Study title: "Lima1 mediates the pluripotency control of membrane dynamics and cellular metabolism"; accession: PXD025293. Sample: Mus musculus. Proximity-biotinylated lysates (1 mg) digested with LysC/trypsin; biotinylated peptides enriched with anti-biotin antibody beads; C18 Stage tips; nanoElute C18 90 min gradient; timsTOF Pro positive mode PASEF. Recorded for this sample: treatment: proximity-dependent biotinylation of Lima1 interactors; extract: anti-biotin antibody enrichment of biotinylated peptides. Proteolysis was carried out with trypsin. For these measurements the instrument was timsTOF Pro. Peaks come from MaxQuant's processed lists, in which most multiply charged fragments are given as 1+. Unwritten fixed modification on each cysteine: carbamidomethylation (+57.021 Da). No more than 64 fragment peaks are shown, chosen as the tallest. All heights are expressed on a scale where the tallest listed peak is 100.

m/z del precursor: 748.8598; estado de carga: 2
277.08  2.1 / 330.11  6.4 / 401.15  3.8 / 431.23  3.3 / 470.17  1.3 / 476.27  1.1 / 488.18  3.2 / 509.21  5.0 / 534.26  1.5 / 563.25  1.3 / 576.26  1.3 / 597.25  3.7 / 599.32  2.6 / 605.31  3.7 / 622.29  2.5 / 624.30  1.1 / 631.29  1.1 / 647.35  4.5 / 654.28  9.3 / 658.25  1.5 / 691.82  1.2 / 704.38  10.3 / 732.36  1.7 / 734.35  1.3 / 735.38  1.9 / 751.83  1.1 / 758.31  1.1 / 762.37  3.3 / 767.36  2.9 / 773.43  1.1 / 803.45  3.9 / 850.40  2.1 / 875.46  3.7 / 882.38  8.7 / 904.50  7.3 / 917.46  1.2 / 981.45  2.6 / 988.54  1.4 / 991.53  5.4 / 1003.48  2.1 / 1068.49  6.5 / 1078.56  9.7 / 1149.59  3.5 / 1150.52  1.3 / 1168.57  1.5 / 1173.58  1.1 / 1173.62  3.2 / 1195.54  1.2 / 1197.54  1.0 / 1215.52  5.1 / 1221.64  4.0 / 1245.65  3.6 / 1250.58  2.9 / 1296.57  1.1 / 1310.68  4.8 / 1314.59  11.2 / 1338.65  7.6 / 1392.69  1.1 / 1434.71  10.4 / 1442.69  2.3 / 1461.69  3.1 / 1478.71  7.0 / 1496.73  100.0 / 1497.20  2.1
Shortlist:
  EM(ox)AASSTVVEDITK	very strong, 99%
Mods: oxidation on M2; Bonds covered: 9 of 13; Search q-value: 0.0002; From protein: A-kinase anchor protein 12 (Akap12, Q9WTQ5); Taxon: Mus musculus; Residues whose order the peaks leave open: E1-M2, D11-K14
Matched peaks:
* 277.08 = b2
* 330.11 = b3-18
* 401.15 = b4-18
* 476.27 = y4
* 488.18 = b5-18
* 605.31 = y5
* 704.38 = y6
* 803.45 = y7
* 904.50 = y8
* 991.53 = y9
* 1078.56 = y10
* 1149.59 = y11